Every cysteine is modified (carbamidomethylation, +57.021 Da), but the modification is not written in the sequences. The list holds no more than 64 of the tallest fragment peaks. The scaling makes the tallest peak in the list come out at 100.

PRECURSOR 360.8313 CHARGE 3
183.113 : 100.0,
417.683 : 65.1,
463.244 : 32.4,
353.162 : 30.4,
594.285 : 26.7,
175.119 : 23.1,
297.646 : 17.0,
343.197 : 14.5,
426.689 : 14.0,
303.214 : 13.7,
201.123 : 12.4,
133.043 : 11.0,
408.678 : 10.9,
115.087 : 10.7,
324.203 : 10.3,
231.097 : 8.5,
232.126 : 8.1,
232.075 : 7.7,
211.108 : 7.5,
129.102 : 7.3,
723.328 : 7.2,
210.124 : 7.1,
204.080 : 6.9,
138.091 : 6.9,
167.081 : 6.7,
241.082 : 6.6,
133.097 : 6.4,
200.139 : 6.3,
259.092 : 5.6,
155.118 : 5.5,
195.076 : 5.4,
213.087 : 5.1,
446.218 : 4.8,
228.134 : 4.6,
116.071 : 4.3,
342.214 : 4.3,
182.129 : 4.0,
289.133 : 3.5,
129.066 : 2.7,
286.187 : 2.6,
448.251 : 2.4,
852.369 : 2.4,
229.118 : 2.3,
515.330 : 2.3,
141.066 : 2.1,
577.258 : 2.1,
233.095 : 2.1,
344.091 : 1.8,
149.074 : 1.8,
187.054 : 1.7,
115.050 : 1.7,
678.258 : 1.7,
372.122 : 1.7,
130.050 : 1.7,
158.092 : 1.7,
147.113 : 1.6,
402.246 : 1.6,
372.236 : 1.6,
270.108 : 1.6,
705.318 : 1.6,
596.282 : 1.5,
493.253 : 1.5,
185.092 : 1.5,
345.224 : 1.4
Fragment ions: 175.119 is y_1, 303.214 is y_2, 463.244 is y_3, 232.126 is y_3 2+, 594.285 is y_4, 297.646 is y_4 2+, 723.328 is y_5, 852.369 is y_6, 426.689 is y_6 2+, 229.118 is b_2, 158.092 is y_1-NH3, 286.187 is y_2-NH3, 446.218 is y_3-NH3, 577.258 is y_4-NH3, 289.133 is y_4-NH3 2+, 705.318 is y_5-H2O, 353.162 is y_5-H2O 2+, 417.683 is y_6-H2O 2+, 211.108 is b_2-H2O, 201.123 is a_2, 231.097 is EE-CO internal, 241.082 is EE-H2O internal, 259.092 is EE internal, 133.043 is imm. C(cam)
Matches:
1) EVEEMCKR [99%]
Molecular formula: C42H73N13O16S2 | Intensity explained: 53% | Bond coverage: 6 of 7 | Residues the ladder does not order: E1-V2

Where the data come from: Derived from Homo sapiens. Crosslinking mass spectrometry of purified recombinant human MRE11-RAD50-NBS1 (MRN) complex bound to DNA in the presence of ATM, to support cryo-EM structural models of DNA end sensing. One crosslinked gel sample was injected twice with two stepped collision energy settings. Conditions of this sample: material: purified recombinant MRN complex with ATM and DNA; strain: Expi293F (expression host); treatment: BS3 crosslinking with 80 bp dsDNA, ATP and ATM; extract: in-gel trypsin digest. Proteins were cut into peptides with trypsin. The mass spectrometer was Orbitrap Exploris 480. Fragment peaks have been charge-reduced to 1+ wherever their charge could be determined.